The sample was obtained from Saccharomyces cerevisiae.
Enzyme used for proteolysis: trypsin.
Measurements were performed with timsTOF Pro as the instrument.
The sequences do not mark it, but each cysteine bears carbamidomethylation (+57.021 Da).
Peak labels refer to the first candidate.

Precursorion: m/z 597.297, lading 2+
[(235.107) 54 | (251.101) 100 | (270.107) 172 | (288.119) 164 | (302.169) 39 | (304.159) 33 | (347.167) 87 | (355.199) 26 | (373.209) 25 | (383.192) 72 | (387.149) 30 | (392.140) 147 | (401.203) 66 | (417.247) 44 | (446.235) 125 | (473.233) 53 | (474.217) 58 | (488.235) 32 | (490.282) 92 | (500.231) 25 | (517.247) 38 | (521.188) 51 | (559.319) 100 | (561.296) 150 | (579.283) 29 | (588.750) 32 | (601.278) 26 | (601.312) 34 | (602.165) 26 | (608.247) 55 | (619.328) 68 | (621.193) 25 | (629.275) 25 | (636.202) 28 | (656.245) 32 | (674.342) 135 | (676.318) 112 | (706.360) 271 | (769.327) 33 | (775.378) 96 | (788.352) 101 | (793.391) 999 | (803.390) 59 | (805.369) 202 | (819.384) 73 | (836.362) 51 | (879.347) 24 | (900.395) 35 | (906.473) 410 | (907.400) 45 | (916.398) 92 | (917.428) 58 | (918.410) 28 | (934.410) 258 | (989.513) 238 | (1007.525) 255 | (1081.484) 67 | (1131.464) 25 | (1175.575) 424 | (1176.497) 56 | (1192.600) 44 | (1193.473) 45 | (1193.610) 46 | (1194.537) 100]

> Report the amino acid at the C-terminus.
Residue: lysine (K).

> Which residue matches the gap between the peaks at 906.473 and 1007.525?
Observed difference: 101.052. Matching residue: threonine (T). Residue mass: 101.048.

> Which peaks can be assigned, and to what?
490.282  y4
619.328  y5
706.360  y6
793.391  y7
906.473  y8
1007.525  y9
288.119  b3
401.203  b4
488.235  b5
601.312  y5-H2O
775.378  y7-H2O
989.513  y9-H2O
270.107  b3-H2O
383.192  b4-H2O
373.209  a4
302.169  int TLS

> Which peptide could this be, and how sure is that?
DATLSSETLEK
Confidence in the match: 0.99
Next best: none

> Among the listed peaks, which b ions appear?
b3, b4 and b5.